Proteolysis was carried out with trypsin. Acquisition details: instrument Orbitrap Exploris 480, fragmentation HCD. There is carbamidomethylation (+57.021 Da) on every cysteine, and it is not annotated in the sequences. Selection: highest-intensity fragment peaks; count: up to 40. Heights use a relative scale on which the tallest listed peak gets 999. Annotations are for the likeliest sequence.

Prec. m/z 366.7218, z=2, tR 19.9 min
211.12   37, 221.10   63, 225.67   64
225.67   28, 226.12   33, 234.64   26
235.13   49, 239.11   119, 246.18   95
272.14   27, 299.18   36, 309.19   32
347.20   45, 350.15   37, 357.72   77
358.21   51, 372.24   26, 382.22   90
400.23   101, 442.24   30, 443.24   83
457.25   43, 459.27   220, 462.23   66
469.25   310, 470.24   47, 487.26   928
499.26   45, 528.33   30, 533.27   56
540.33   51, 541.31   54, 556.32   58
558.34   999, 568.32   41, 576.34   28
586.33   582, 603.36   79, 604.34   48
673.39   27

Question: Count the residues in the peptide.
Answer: A total of 7 residues.

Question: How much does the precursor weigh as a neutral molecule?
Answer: Taking the proton mass 1.00728 off the m/z and then multiplying by 2 gives 731.429 Da.

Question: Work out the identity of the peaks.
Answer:
246.18 → y2
576.34 → y6
299.18 → b3
400.23 → b4
487.26 → b5
586.33 → b6
211.12 → b2-17
382.22 → b4-18
469.25 → b5-18
470.24 → b5-17
235.13 → b5-18^2
568.32 → b6-18
372.24 → a4
459.27 → a5
558.34 → a6
357.72 → precursor-18^2
358.21 → precursor-17^2

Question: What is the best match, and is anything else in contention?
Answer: RAATSVK [secure]

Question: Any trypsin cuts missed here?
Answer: The peptide has 1, after R1.

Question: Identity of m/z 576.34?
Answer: m/z 576.34: y6, the last 6 residues (AATSVK), charge 1+.

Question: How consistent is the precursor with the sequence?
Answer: The calculated m/z equals 366.7218; accordingly, the error equals +0.1 ppm.

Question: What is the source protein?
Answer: Intermembrane lipid transfer protein VPS13C (VPS13C, Q709C8), residues 1224 to 1230.